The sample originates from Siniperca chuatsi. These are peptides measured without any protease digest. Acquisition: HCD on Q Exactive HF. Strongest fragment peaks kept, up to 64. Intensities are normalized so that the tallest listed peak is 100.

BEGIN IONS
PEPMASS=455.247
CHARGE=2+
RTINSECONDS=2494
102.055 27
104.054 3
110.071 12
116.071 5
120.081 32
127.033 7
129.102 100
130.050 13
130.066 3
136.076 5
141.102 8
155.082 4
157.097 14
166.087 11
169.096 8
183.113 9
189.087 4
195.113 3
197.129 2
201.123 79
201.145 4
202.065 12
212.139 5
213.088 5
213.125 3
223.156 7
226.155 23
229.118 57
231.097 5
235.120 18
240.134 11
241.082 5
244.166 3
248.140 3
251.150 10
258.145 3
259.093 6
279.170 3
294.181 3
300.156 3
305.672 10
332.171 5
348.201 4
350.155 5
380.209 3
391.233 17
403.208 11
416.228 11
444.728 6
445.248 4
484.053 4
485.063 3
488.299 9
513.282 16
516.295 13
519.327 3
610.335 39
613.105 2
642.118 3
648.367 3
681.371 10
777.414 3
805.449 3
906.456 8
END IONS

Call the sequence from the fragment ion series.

Charge 2+ and m/z 455.247 put the neutral mass of the precursor at 908.479 Da.

y ladder from the C-terminus, baseline water + proton = 19.018:
y1 166.087: +147.069 = F
y2 279.170: +113.083 = L/I
y3 416.228: +137.058 = H
y4 513.282: +97.054 = P
y5 610.335: +97.053 = P
y6 681.371: +71.036 = A
How far from the last y ion to MH+? 228.12 = a gap that may be D + L/I, or E + V (this step gives no order)

Series: b; read from: N-terminus; start: a proton (1.007):
b2 229.118: +228.111 = a gap that may be D + L/I, or E + V, or M + P (this step gives no order)
b3 300.156: +71.038 = A

Reading, N- to C-terminus: <228.111>APPHLF (unresolved stretches are given as masses). L is written for L/I.

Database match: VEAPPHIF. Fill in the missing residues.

228.111 = VE (calculated 228.111)
Whole peptide: calculated 908.476 Da, measured 908.479.

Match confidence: 99%
What each peak is: 102.055 immonium E, 110.071 immonium H, 120.081 immonium F, 166.087 y1, 201.123 a2, 229.118 b2, 279.170 y2, 300.156 b3, 305.672 y5^2, 332.171 internal PPH, 348.201 internal PHI, 403.208 internal APPH, 416.228 y3, 513.282 y4, 610.335 y5, 681.371 y6